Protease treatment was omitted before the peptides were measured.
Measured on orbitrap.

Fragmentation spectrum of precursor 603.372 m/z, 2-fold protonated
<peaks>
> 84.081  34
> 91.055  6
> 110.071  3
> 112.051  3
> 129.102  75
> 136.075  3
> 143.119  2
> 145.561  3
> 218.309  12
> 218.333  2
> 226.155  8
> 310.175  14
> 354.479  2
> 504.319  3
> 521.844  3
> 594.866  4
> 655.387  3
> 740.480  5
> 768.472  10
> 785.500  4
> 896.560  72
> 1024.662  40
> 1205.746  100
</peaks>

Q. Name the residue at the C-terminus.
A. Tyrosine (Y).

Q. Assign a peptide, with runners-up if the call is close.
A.
  KIREQIKKY (near certain, 98%)

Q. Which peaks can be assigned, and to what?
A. [(310.175, "y2"), (655.387, "b5"), (768.472, "b6"), (896.560, "b7"), (1024.662, "b8"), (504.319, "b8-NH3^2"), (740.480, "a6"), (84.081, "immonium K-NH3"), (136.075, "immonium Y")]

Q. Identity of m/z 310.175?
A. The m/z 310.175 peak is y2, meaning the last 2 residues (KY), charge 1+.